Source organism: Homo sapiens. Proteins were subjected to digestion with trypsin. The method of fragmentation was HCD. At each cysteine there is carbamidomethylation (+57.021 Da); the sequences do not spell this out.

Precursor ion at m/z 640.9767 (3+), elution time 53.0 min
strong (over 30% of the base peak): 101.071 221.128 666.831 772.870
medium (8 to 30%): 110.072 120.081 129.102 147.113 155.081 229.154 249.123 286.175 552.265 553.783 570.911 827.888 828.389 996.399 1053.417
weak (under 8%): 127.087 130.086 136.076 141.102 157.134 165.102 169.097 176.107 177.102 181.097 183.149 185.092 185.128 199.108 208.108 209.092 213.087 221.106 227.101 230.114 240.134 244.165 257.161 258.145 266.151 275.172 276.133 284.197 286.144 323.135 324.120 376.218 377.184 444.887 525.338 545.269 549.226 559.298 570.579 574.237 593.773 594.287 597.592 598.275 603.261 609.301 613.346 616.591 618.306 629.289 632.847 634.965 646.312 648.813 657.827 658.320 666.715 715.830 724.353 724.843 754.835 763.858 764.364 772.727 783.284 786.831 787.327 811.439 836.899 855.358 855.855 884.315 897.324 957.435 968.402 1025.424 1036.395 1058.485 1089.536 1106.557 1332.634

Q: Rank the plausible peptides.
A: TFQPDPEPREYGQTQK
How sure: probable

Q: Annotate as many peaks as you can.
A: 101.071 imm. Q | 120.081 imm. F | 129.102 y1-H2O | 130.086 y1-NH3 | 136.076 imm. Y | 147.113 y1 | 185.092 int(PD-CO) | 199.108 int(PE-CO) | 209.092 int(PE-H2O) | 213.087 int(PD) | 221.128 a2 | 227.101 int(PE) | 230.114 int(QT) | 249.123 b2 | 257.161 y2-H2O | 258.145 y2-NH3 | 275.172 y2 | 276.133 int(FQ) | 376.218 y3 | 377.184 b3 | 545.269 y9-NH3(2+) | 553.783 y9(2+) | 609.301 y10-H2O(2+) | 618.306 y10(2+) | 634.965 p-H2O(3+) | 657.827 y11-H2O(2+) | 658.320 y11-NH3(2+) | 666.831 y11(2+) | 715.830 y12-NH3(2+) | 763.858 y13-H2O(2+) | 764.364 y13-NH3(2+) | 772.870 y13(2+) | 827.888 y14-H2O(2+) | 828.389 y14-NH3(2+) | 836.899 y14(2+) | 1089.536 y9-NH3 | 1106.557 y9